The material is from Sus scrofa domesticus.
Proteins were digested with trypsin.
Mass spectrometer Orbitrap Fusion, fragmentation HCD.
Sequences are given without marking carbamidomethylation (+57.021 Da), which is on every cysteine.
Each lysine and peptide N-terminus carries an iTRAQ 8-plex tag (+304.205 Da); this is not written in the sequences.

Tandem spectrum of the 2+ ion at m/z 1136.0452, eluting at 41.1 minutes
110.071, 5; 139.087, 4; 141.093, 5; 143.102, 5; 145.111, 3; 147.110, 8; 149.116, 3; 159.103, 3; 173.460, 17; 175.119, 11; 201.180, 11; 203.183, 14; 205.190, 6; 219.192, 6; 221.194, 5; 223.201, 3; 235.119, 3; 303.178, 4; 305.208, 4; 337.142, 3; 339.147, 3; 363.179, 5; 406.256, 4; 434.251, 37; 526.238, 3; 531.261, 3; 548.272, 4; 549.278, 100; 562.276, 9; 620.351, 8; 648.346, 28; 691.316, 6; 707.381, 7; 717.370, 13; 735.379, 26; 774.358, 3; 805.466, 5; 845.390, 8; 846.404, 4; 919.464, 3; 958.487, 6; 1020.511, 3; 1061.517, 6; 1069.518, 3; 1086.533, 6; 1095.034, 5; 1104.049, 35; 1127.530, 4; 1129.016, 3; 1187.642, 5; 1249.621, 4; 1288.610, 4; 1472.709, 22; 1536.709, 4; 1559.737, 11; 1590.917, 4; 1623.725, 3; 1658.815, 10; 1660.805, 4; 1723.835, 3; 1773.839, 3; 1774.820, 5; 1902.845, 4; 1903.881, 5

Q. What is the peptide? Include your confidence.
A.
- EDVSPSTTQLAM(ox)ECVQR (secure, 98%)

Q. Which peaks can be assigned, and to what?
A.
175.12	y(1)
303.18	y(2)
406.26	a(1)
434.25	b(1)
531.26	b(2)-H2O
549.28	b(2)
562.28	y(4)
620.35	a(3)
648.35	b(3)
691.32	y(5)
707.38	a(4)
717.37	b(4)-H2O
735.38	b(4)
774.36	y(6)-CH4SO
845.39	y(7)-CH4SO
919.46	b(6)
1020.51	b(7)
1086.53	y(9)-CH4SO
1104.05	parent-CH4SO++
1127.53	parent-NH3++
1249.62	b(9)
1472.71	y(13)-CH4SO
1536.71	y(13)
1559.74	y(14)-CH4SO
1623.73	y(14)
1658.82	y(15)-CH4SO
1773.84	y(16)-CH4SO

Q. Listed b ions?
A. b1, b2, b3, b4, b6, b7 and b9.